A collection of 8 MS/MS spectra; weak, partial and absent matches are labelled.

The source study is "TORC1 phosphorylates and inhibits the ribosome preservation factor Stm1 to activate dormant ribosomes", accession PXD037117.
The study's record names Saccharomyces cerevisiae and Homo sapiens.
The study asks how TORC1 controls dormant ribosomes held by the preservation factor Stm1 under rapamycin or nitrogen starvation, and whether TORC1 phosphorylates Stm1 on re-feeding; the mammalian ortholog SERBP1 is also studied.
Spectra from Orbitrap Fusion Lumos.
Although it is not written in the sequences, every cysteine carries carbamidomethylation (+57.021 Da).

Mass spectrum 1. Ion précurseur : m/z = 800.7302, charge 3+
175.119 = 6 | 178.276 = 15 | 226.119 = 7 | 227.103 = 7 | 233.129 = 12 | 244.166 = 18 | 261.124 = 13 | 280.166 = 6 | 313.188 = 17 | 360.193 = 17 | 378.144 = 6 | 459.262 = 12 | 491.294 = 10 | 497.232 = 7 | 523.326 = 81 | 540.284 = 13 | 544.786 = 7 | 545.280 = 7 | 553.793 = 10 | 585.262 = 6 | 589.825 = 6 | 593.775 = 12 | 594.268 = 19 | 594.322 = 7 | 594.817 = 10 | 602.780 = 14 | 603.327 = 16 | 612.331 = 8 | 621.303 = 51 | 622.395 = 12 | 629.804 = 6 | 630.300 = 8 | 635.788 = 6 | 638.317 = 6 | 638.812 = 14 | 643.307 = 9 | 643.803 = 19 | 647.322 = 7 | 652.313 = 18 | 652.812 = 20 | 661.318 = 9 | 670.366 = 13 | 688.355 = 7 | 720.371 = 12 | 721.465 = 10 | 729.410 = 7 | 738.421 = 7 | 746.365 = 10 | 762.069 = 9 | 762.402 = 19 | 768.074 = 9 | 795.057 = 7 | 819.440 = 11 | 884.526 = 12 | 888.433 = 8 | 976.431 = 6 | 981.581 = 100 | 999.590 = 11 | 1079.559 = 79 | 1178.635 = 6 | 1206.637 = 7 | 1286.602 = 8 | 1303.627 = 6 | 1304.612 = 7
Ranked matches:
  QSTKRS[Phospho]PQQTVPYVVPLS[Phospho]PK [70%]
  QS[Phospho]TKRSPQQTVPYVVPLS[Phospho]PK [20%]
  QST[Phospho]KRSPQQTVPYVVPLS[Phospho]PK [5%]
The peaks do not settle the modification site.
Matched peaks (best match):
175.119 = 6 [unassigned] | 178.276 = 15 [unassigned] | 226.119 = 7 [internal PQ] | 227.103 = 7 [unassigned] | 233.129 = 12 [internal PY-CO] | 244.166 = 18 [y2] | 261.124 = 13 [internal PY] | 280.166 = 6 [unassigned] | 313.188 = 17 [y3-H3PO4] | 360.193 = 17 [internal VPY] | 378.144 = 6 [internal PLS[Phospho]] | 459.262 = 12 [internal VPYV] | 491.294 = 10 [y9-H3PO4++] | 497.232 = 7 [b8++] | 523.326 = 81 [y5-H3PO4] | 540.284 = 13 [y9++] | 544.786 = 7 [unassigned] | 545.280 = 7 [unassigned] | 553.793 = 10 [unassigned] | 585.262 = 6 [unassigned] | 589.825 = 6 [unassigned] | 593.775 = 12 [unassigned] | 594.268 = 19 [unassigned] | 594.322 = 7 [unassigned] | 594.817 = 10 [unassigned] | 602.780 = 14 [b10-H2O++] | 603.327 = 16 [unassigned] | 612.331 = 8 [b11-H3PO4++] | 621.303 = 51 [y5] | 622.395 = 12 [y6-H3PO4] | 629.804 = 6 [unassigned] | 630.300 = 8 [unassigned] | 635.788 = 6 [unassigned] | 638.317 = 6 [unassigned] | 638.812 = 14 [unassigned] | 643.307 = 9 [unassigned] | 643.803 = 19 [unassigned] | 647.322 = 7 [unassigned] | 652.313 = 18 [b11-H2O++] | 652.812 = 20 [b11-NH3++] | 661.318 = 9 [b11++] | 670.366 = 13 [b6-H3PO4] | 688.355 = 7 [unassigned] | 720.371 = 12 [y6] | 721.465 = 10 [y7-H3PO4] | 729.410 = 7 [unassigned] | 738.421 = 7 [unassigned] | 746.365 = 10 [unassigned] | 762.069 = 9 [unassigned] | 762.402 = 19 [unassigned] | 768.074 = 9 [parent-H3PO4+++] | 795.057 = 7 [parent-NH3+++] | 819.440 = 11 [y7] | 884.526 = 12 [y8-H3PO4] | 888.433 = 8 [unassigned] | 976.431 = 6 [b8-NH3] | 981.581 = 100 [y9-H3PO4] | 999.590 = 11 [unassigned] | 1079.559 = 79 [y9] | 1178.635 = 6 [y10] | 1206.637 = 7 [unassigned] | 1286.602 = 8 [unassigned] | 1303.627 = 6 [b11-H2O] | 1304.612 = 7 [b11-NH3]

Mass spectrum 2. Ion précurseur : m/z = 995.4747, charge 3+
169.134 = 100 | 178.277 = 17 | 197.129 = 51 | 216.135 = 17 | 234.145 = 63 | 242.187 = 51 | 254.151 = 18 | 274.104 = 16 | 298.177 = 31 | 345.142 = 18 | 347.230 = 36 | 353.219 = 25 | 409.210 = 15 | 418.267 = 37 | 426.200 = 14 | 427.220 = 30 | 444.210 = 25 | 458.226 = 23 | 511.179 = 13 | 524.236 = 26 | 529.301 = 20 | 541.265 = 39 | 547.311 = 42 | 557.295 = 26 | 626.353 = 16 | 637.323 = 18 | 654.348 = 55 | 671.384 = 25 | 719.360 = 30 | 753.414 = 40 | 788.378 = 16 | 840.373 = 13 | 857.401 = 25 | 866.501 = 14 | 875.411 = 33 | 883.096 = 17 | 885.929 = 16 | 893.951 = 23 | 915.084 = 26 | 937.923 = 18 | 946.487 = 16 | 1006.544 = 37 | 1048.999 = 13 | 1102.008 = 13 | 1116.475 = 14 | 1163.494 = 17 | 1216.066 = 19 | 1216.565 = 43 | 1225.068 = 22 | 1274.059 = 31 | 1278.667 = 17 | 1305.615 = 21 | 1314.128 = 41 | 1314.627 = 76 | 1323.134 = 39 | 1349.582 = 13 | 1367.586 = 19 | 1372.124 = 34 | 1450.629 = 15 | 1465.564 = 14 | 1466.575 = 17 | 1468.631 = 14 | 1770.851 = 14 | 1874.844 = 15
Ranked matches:
  IKPVTENLVLSSHTGFCQSS[Phospho]GDEALSK [75%]
  IKPVTENLVLSSHTGFCQS[Phospho]SGDEALSK [20%]
The peaks do not settle the modification site.
Matched peaks (best match):
169.134 = 100 [unassigned] | 178.277 = 17 [unassigned] | 197.129 = 51 [unassigned] | 216.135 = 17 [y2-H2O] | 234.145 = 63 [y2] | 242.187 = 51 [b2] | 254.151 = 18 [unassigned] | 274.104 = 16 [unassigned] | 298.177 = 31 [internal PVT] | 345.142 = 18 [internal TEN] | 347.230 = 36 [y3] | 353.219 = 25 [unassigned] | 409.210 = 15 [unassigned] | 418.267 = 37 [y4] | 426.200 = 14 [unassigned] | 427.220 = 30 [internal PVTE] | 444.210 = 25 [internal VTEN] | 458.226 = 23 [internal TENL] | 511.179 = 13 [unassigned] | 524.236 = 26 [unassigned] | 529.301 = 20 [y5-H2O] | 541.265 = 39 [internal PVTEN] | 547.311 = 42 [y5] | 557.295 = 26 [unassigned] | 626.353 = 16 [unassigned] | 637.323 = 18 [unassigned] | 654.348 = 55 [internal PVTENL] | 671.384 = 25 [unassigned] | 719.360 = 30 [y7] | 753.414 = 40 [unassigned] | 788.378 = 16 [y8-H3PO4] | 840.373 = 13 [unassigned] | 857.401 = 25 [unassigned] | 866.501 = 14 [unassigned] | 875.411 = 33 [y9-H3PO4] | 883.096 = 17 [unassigned] | 885.929 = 16 [unassigned] | 893.951 = 23 [unassigned] | 915.084 = 26 [y25+++] | 937.923 = 18 [unassigned] | 946.487 = 16 [unassigned] | 1006.544 = 37 [unassigned] | 1048.999 = 13 [unassigned] | 1102.008 = 13 [unassigned] | 1116.475 = 14 [unassigned] | 1163.494 = 17 [y11-H3PO4] | 1216.066 = 19 [unassigned] | 1216.565 = 43 [unassigned] | 1225.068 = 22 [y23-H3PO4++] | 1274.059 = 31 [y23++] | 1278.667 = 17 [unassigned] | 1305.615 = 21 [unassigned] | 1314.128 = 41 [unassigned] | 1314.627 = 76 [unassigned] | 1323.134 = 39 [y25-H3PO4++] | 1349.582 = 13 [unassigned] | 1367.586 = 19 [y13-H3PO4] | 1372.124 = 34 [y25++] | 1450.629 = 15 [unassigned] | 1465.564 = 14 [y13] | 1466.575 = 17 [y13 isotope] | 1468.631 = 14 [y14-H3PO4] | 1770.851 = 14 [unassigned] | 1874.844 = 15 [unassigned]

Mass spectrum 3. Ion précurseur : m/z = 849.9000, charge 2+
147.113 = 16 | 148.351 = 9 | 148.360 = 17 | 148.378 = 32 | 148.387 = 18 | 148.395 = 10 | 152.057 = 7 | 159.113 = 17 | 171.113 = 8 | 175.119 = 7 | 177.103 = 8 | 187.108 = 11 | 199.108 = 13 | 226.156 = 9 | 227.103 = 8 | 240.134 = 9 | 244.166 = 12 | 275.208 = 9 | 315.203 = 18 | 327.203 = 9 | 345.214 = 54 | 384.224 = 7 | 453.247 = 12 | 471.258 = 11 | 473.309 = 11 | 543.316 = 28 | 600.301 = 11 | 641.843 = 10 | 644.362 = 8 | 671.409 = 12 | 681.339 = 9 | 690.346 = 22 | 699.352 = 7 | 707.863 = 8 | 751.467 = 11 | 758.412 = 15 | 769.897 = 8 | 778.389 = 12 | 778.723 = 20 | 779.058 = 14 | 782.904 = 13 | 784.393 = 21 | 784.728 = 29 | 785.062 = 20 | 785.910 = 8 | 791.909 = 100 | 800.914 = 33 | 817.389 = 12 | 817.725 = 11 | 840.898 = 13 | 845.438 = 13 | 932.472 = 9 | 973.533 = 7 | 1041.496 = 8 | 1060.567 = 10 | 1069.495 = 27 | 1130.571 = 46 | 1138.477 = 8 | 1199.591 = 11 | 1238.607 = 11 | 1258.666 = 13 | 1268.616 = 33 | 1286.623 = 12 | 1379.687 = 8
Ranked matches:
  KSVSS[Phospho]PTSSNTPTPTK [90%]
  KSVS[Phospho]SPTSSNTPTPTK [10%]
The peaks do not settle the modification site.
Matched peaks (best match):
147.113 = 16 [y1] | 148.351 = 9 [unassigned] | 148.360 = 17 [unassigned] | 148.378 = 32 [unassigned] | 148.387 = 18 [unassigned] | 148.395 = 10 [unassigned] | 152.057 = 7 [unassigned] | 159.113 = 17 [unassigned] | 171.113 = 8 [unassigned] | 175.119 = 7 [unassigned] | 177.103 = 8 [unassigned] | 187.108 = 11 [unassigned] | 199.108 = 13 [b2-NH3] | 226.156 = 9 [unassigned] | 227.103 = 8 [unassigned] | 240.134 = 9 [unassigned] | 244.166 = 12 [unassigned] | 275.208 = 9 [unassigned] | 315.203 = 18 [b3] | 327.203 = 9 [y3-H2O] | 345.214 = 54 [y3] | 384.224 = 7 [b4-H2O] | 453.247 = 12 [unassigned] | 471.258 = 11 [b5-H3PO4] | 473.309 = 11 [unassigned] | 543.316 = 28 [y5] | 600.301 = 11 [y12-H3PO4++] | 641.843 = 10 [unassigned] | 644.362 = 8 [y6] | 671.409 = 12 [unassigned] | 681.339 = 9 [unassigned] | 690.346 = 22 [unassigned] | 699.352 = 7 [unassigned] | 707.863 = 8 [unassigned] | 751.467 = 11 [unassigned] | 758.412 = 15 [y7] | 769.897 = 8 [unassigned] | 778.389 = 12 [unassigned] | 778.723 = 20 [unassigned] | 779.058 = 14 [unassigned] | 782.904 = 13 [unassigned] | 784.393 = 21 [unassigned] | 784.728 = 29 [unassigned] | 785.062 = 20 [unassigned] | 785.910 = 8 [unassigned] | 791.909 = 100 [unassigned] | 800.914 = 33 [parent-H3PO4++] | 817.389 = 12 [unassigned] | 817.725 = 11 [unassigned] | 840.898 = 13 [parent-H2O++] | 845.438 = 13 [y8] | 932.472 = 9 [y9] | 973.533 = 7 [unassigned] | 1041.496 = 8 [unassigned] | 1060.567 = 10 [unassigned] | 1069.495 = 27 [unassigned] | 1130.571 = 46 [y11] | 1138.477 = 8 [b11-H2O] | 1199.591 = 11 [y12-H3PO4] | 1238.607 = 11 [unassigned] | 1258.666 = 13 [unassigned] | 1268.616 = 33 [unassigned] | 1286.623 = 12 [y13-H3PO4] | 1379.687 = 8 [unassigned]

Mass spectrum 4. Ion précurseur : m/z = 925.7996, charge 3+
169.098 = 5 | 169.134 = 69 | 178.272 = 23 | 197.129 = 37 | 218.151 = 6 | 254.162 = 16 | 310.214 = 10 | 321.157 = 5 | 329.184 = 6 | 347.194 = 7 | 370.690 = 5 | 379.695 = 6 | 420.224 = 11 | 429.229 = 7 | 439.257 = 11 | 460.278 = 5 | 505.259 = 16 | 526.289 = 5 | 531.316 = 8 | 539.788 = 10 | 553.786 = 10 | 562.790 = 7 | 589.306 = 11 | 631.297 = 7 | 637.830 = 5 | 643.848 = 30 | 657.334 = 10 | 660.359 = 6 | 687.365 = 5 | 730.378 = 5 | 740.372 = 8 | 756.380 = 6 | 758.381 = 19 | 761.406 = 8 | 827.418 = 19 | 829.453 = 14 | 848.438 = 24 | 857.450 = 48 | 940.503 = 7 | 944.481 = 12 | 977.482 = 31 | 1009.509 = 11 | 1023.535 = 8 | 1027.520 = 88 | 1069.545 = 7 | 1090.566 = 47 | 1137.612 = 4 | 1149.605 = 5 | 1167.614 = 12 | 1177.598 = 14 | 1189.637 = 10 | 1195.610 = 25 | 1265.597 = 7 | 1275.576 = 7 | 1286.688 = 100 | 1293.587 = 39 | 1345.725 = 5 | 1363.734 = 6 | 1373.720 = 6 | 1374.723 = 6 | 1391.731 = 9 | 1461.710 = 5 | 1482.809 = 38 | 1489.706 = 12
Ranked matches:
  RPSTSQTVST[Phospho]PAPVPVIESTEAIEAK [95%]
Matched peaks:
169.098 = 5 [internal PA] | 169.134 = 69 [internal PV-CO] | 178.272 = 23 [unassigned] | 197.129 = 37 [internal PV] | 218.151 = 6 [y2] | 254.162 = 16 [b2] | 310.214 = 10 [internal PVI] | 321.157 = 5 [unassigned] | 329.184 = 6 [y3-H2O] | 347.194 = 7 [y3] | 370.690 = 5 [b7-H2O++] | 379.695 = 6 [b7++] | 420.224 = 11 [b8-H2O++] | 429.229 = 7 [b8++] | 439.257 = 11 [internal PVIE] | 460.278 = 5 [y4] | 505.259 = 16 [unassigned] | 526.289 = 5 [internal PVIES] | 531.316 = 8 [y5] | 539.788 = 10 [unassigned] | 553.786 = 10 [unassigned] | 562.790 = 7 [b11-H3PO4++] | 589.306 = 11 [unassigned] | 631.297 = 7 [unassigned] | 637.830 = 5 [unassigned] | 643.848 = 30 [y12++] | 657.334 = 10 [b6] | 660.359 = 6 [y6] | 687.365 = 5 [unassigned] | 730.378 = 5 [a7] | 740.372 = 8 [b7-H2O] | 756.380 = 6 [unassigned] | 758.381 = 19 [b7] | 761.406 = 8 [y7] | 827.418 = 19 [unassigned] | 829.453 = 14 [a8] | 848.438 = 24 [y8] | 857.450 = 48 [b8] | 940.503 = 7 [unassigned] | 944.481 = 12 [b9] | 977.482 = 31 [y9] | 1009.509 = 11 [y19++] | 1023.535 = 8 [unassigned] | 1027.520 = 88 [b10-H3PO4] | 1069.545 = 7 [unassigned] | 1090.566 = 47 [y10] | 1137.612 = 4 [unassigned] | 1149.605 = 5 [unassigned] | 1167.614 = 12 [unassigned] | 1177.598 = 14 [unassigned] | 1189.637 = 10 [y11] | 1195.610 = 25 [b12-H3PO4] | 1265.597 = 7 [a12] | 1275.576 = 7 [b12-H2O] | 1286.688 = 100 [y12] | 1293.587 = 39 [b12] | 1345.725 = 5 [unassigned] | 1363.734 = 6 [unassigned] | 1373.720 = 6 [unassigned] | 1374.723 = 6 [unassigned] | 1391.731 = 9 [b14-H3PO4] | 1461.710 = 5 [a14] | 1482.809 = 38 [y14] | 1489.706 = 12 [b14]

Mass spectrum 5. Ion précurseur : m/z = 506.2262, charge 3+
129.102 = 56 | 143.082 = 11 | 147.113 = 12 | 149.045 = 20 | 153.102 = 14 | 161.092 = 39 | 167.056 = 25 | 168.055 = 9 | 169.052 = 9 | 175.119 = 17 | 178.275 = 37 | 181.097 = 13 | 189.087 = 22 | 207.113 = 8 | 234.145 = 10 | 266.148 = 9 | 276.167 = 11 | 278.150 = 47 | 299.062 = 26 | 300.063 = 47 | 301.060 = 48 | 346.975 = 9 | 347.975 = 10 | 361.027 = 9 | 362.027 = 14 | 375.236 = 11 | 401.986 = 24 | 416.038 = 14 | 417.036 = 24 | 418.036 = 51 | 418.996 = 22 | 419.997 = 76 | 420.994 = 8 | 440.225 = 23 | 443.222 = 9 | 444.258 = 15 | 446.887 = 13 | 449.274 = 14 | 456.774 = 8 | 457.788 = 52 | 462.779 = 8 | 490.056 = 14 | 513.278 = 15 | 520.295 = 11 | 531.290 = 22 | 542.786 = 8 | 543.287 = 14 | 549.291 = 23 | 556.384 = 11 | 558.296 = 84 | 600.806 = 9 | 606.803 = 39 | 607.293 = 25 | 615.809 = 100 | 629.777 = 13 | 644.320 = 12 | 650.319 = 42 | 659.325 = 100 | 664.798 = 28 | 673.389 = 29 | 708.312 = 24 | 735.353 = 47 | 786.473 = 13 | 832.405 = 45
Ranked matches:
  TSDLRDEASS[Phospho]VTR [75%]
  TSDLRDEAS[Phospho]SVTR [20%]
The peaks do not settle the modification site.
Matched peaks (best match):
129.102 = 56 [unassigned] | 143.082 = 11 [unassigned] | 147.113 = 12 [unassigned] | 149.045 = 20 [unassigned] | 153.102 = 14 [unassigned] | 161.092 = 39 [a2] | 167.056 = 25 [unassigned] | 168.055 = 9 [unassigned] | 169.052 = 9 [unassigned] | 175.119 = 17 [y1] | 178.275 = 37 [unassigned] | 181.097 = 13 [unassigned] | 189.087 = 22 [b2] | 207.113 = 8 [unassigned] | 234.145 = 10 [unassigned] | 266.148 = 9 [y5-H3PO4++] | 276.167 = 11 [y2] | 278.150 = 47 [b5-H2O++] | 299.062 = 26 [unassigned] | 300.063 = 47 [unassigned] | 301.060 = 48 [unassigned] | 346.975 = 9 [unassigned] | 347.975 = 10 [unassigned] | 361.027 = 9 [unassigned] | 362.027 = 14 [unassigned] | 375.236 = 11 [y3] | 401.986 = 24 [unassigned] | 416.038 = 14 [unassigned] | 417.036 = 24 [unassigned] | 418.036 = 51 [unassigned] | 418.996 = 22 [unassigned] | 419.997 = 76 [unassigned] | 420.994 = 8 [unassigned] | 440.225 = 23 [unassigned] | 443.222 = 9 [unassigned] | 444.258 = 15 [y4-H3PO4] | 446.887 = 13 [unassigned] | 449.274 = 14 [unassigned] | 456.774 = 8 [unassigned] | 457.788 = 52 [unassigned] | 462.779 = 8 [unassigned] | 490.056 = 14 [unassigned] | 513.278 = 15 [unassigned] | 520.295 = 11 [unassigned] | 531.290 = 22 [y5-H3PO4] | 542.786 = 8 [unassigned] | 543.287 = 14 [unassigned] | 549.291 = 23 [unassigned] | 556.384 = 11 [unassigned] | 558.296 = 84 [y10-H3PO4++] | 600.806 = 9 [unassigned] | 606.803 = 39 [unassigned] | 607.293 = 25 [unassigned] | 615.809 = 100 [y11-H3PO4++] | 629.777 = 13 [unassigned] | 644.320 = 12 [unassigned] | 650.319 = 42 [unassigned] | 659.325 = 100 [y12-H3PO4++] | 664.798 = 28 [y11++] | 673.389 = 29 [unassigned] | 708.312 = 24 [y12++] | 735.353 = 47 [unassigned] | 786.473 = 13 [unassigned] | 832.405 = 45 [unassigned]

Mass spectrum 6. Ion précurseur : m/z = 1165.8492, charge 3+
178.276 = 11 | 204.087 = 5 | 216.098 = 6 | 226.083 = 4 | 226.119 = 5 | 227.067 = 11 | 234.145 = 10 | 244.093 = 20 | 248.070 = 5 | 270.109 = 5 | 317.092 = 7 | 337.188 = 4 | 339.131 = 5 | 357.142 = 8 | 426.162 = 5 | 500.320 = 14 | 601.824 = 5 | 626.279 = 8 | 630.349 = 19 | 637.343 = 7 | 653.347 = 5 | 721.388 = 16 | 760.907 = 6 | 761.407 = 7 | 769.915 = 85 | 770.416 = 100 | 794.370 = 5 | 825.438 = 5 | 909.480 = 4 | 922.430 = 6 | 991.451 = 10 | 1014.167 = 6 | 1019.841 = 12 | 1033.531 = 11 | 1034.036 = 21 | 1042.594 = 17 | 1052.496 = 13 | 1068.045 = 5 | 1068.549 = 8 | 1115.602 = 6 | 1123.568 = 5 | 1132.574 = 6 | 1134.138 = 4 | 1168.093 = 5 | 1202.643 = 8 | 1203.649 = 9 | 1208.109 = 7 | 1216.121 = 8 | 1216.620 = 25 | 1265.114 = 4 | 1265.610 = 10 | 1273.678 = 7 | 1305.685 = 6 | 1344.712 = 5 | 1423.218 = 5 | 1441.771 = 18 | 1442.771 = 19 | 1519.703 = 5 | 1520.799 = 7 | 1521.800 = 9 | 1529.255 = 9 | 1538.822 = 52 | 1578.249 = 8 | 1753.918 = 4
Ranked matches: no confident match

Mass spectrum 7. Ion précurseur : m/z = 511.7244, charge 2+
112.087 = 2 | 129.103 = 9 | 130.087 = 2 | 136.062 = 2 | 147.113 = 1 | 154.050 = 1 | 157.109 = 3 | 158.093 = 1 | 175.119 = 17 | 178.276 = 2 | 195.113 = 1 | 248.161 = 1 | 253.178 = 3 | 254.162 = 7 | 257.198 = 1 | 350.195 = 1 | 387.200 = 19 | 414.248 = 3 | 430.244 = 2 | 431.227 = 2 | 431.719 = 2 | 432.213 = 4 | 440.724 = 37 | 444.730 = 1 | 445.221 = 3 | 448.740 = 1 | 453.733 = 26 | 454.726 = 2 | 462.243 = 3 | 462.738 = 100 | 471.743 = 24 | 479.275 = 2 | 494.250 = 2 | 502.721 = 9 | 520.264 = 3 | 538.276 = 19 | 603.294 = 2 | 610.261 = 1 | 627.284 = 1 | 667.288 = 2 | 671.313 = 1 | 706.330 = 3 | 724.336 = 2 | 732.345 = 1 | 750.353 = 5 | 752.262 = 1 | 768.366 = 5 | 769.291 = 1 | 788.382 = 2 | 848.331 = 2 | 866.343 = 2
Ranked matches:
  RPNTS[Phospho]PDR [95%]
Matched peaks:
112.087 = 2 [Imm-R-NH3] | 129.103 = 9 [unassigned] | 130.087 = 2 [unassigned] | 136.062 = 2 [unassigned] | 147.113 = 1 [unassigned] | 154.050 = 1 [unassigned] | 157.109 = 3 [y1-H2O] | 158.093 = 1 [y1-NH3] | 175.119 = 17 [y1] | 178.276 = 2 [unassigned] | 195.113 = 1 [unassigned] | 248.161 = 1 [unassigned] | 253.178 = 3 [unassigned] | 254.162 = 7 [b2] | 257.198 = 1 [unassigned] | 350.195 = 1 [b3-H2O] | 387.200 = 19 [y3] | 414.248 = 3 [unassigned] | 430.244 = 2 [unassigned] | 431.227 = 2 [unassigned] | 431.719 = 2 [unassigned] | 432.213 = 4 [unassigned] | 440.724 = 37 [unassigned] | 444.730 = 1 [unassigned] | 445.221 = 3 [unassigned] | 448.740 = 1 [unassigned] | 453.733 = 26 [unassigned] | 454.726 = 2 [unassigned] | 462.243 = 3 [unassigned] | 462.738 = 100 [parent-H3PO4++] | 471.743 = 24 [unassigned] | 479.275 = 2 [unassigned] | 494.250 = 2 [unassigned] | 502.721 = 9 [parent-H2O++] | 520.264 = 3 [unassigned] | 538.276 = 19 [b5-H3PO4] | 603.294 = 2 [unassigned] | 610.261 = 1 [unassigned] | 627.284 = 1 [unassigned] | 667.288 = 2 [unassigned] | 671.313 = 1 [y6-H3PO4] | 706.330 = 3 [unassigned] | 724.336 = 2 [unassigned] | 732.345 = 1 [unassigned] | 750.353 = 5 [b7-H3PO4] | 752.262 = 1 [y6-NH3] | 768.366 = 5 [y7-H3PO4] | 769.291 = 1 [y6] | 788.382 = 2 [unassigned] | 848.331 = 2 [b7] | 866.343 = 2 [y7]

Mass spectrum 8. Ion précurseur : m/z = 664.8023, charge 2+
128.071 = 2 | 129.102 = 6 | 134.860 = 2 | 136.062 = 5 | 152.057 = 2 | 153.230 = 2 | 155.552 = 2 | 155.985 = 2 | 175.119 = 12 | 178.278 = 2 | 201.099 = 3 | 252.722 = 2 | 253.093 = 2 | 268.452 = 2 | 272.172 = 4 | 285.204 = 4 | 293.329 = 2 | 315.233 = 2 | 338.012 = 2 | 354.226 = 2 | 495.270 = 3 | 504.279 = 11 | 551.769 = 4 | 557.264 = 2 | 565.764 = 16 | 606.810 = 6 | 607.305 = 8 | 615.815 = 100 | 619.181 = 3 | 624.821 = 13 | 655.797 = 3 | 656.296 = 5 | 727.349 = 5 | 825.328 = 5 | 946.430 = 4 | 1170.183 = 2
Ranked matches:
  KRS[Phospho]GNSDSIER [80%]
  KRSGNS[Phospho]DSIER [15%]
The peaks do not settle the modification site.
Matched peaks (best match):
128.071 = 2 [unassigned] | 129.102 = 6 [unassigned] | 134.860 = 2 [unassigned] | 136.062 = 5 [unassigned] | 152.057 = 2 [unassigned] | 153.230 = 2 [unassigned] | 155.552 = 2 [unassigned] | 155.985 = 2 [unassigned] | 175.119 = 12 [y1] | 178.278 = 2 [unassigned] | 201.099 = 3 [unassigned] | 252.722 = 2 [unassigned] | 253.093 = 2 [unassigned] | 268.452 = 2 [unassigned] | 272.172 = 4 [unassigned] | 285.204 = 4 [b2] | 293.329 = 2 [unassigned] | 315.233 = 2 [unassigned] | 338.012 = 2 [unassigned] | 354.226 = 2 [b3-H3PO4] | 495.270 = 3 [unassigned] | 504.279 = 11 [y4] | 551.769 = 4 [y10-H3PO4++] | 557.264 = 2 [unassigned] | 565.764 = 16 [unassigned] | 606.810 = 6 [unassigned] | 607.305 = 8 [unassigned] | 615.815 = 100 [parent-H3PO4++] | 619.181 = 3 [unassigned] | 624.821 = 13 [unassigned] | 655.797 = 3 [parent-H2O++] | 656.296 = 5 [parent-NH3++] | 727.349 = 5 [b7-H3PO4] | 825.328 = 5 [b7] | 946.430 = 4 [y9-H3PO4] | 1170.183 = 2 [unassigned]